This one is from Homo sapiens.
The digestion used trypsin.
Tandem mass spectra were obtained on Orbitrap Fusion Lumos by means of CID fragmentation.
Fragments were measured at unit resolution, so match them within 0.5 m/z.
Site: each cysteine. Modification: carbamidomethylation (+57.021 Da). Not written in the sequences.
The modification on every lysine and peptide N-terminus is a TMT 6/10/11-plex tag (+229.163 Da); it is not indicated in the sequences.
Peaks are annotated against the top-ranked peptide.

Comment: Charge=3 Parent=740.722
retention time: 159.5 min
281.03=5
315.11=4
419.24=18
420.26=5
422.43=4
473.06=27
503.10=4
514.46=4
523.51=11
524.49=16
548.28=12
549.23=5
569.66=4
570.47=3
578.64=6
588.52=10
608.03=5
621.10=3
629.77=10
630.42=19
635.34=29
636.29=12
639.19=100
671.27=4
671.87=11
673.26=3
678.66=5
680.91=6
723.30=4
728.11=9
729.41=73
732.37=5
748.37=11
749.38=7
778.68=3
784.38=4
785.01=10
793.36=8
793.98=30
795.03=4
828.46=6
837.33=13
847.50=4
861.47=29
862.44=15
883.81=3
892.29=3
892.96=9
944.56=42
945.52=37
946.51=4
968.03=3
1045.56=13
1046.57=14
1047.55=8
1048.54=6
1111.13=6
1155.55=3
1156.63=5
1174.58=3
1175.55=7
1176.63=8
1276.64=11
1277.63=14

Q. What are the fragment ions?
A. 419.24 [y3], 548.28 [y4], 635.34 [y5], 748.37 [y6], 847.50 [y7], 944.56 [y8], 473.06 [y8²⁺], 1045.56 [y9], 523.51 [y9²⁺], 732.37 [b6], 861.47 [b7], 524.49 [b8²⁺], 1175.55 [b9], 588.52 [b9²⁺], 1276.64 [b10], 639.19 [b10²⁺], 793.36 [b13²⁺], 837.33 [b14²⁺], 1156.63 [y10-NH3], 629.77 [b10-H2O²⁺], 728.11 [b12-H2O²⁺], 784.38 [b13-H2O²⁺], 892.96 [b15-H2O²⁺ or b15-NH3²⁺], 420.26 [y3 iso1], 549.23 [y4 iso1], 636.29 [y5 iso1], 862.44 [b7 iso1]

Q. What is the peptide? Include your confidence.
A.
* GSSLGTEWQTPVISEPFR | secure

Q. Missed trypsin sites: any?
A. There are none.